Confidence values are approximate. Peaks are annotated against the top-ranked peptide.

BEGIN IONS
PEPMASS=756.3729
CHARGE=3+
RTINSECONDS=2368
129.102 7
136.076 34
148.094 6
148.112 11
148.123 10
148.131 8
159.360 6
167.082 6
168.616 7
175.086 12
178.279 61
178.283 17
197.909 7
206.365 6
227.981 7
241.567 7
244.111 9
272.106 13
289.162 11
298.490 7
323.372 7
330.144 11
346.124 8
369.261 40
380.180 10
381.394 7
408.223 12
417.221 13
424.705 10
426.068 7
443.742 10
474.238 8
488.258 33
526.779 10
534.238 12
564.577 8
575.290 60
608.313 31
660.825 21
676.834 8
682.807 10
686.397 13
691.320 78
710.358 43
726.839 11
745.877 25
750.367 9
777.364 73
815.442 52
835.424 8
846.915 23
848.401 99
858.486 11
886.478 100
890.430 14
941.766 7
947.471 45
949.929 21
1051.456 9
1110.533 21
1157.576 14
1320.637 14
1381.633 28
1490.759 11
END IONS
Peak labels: y13++ 726.84; b7 815.44; b7++ 408.22; b8 886.48; b8++ 443.74; y12-NH3++ 682.81; a8 858.49; precursor-H2O+++ 750.37; immonium Y 136.08
Candidate: ATEEKKQAAEDAVEDQYTLK (60%)
Observed mass: 2266.097 Da

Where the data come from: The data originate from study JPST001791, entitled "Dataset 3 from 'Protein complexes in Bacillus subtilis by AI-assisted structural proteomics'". The sample analysed here came from Bacillus subtilis subsp. subtilis str. 168. The sample: strain: 168; material: cells, soluble proteome; treatment: in-cell crosslinking with DSSO; extract: crosslinked peptides enriched by cation exchange and size exclusion chromatography. Peptides were generated by digestion with trypsin. Spectra from Orbitrap Fusion Lumos.